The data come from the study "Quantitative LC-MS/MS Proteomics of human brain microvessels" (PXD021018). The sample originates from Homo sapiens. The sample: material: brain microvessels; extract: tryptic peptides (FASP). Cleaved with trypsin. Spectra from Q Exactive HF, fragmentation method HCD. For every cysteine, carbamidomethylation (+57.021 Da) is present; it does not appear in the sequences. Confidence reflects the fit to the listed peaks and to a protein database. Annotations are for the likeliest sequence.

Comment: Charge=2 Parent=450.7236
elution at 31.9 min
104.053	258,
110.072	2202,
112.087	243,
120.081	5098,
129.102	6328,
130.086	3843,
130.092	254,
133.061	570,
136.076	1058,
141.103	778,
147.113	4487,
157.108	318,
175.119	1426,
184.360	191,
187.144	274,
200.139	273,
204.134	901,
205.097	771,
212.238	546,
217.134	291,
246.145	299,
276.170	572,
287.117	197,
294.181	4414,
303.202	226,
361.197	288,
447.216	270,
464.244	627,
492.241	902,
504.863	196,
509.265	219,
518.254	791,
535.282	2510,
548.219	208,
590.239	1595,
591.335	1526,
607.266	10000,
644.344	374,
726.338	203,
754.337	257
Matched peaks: 147.113 -> y1, 294.181 -> y2, 361.197 -> b3, 492.241 -> b4, 607.266 -> b5, 754.337 -> b6, 129.102 -> y1-H2O, 130.086 -> y1-NH3, 276.170 -> y2-H2O, 590.239 -> b5-NH3, 464.244 -> a4, 726.338 -> a6, 205.097 -> int FG, 104.053 -> immonium M, 112.087 -> immonium R-NH3, 120.081 -> immonium F
Peptide matches:
#1 RFGMDFK (90%)
Mods: none | Molecular formula: C41H61N11O10S | Monoisotopic mass: 899.4324 Da | Precursor mass error: +0.3 ppm | Explained intensity: 71% | Cleavages seen: 4 of 6 | Source protein: Interferon-induced, double-stranded RNA-activated protein kinase (EIF2AK2, P19525) | Position in protein: 262-268 | Protein's organism: Homo sapiens | Observed mass: 899.433 Da | Order not fixed by the main ion series: R1-G3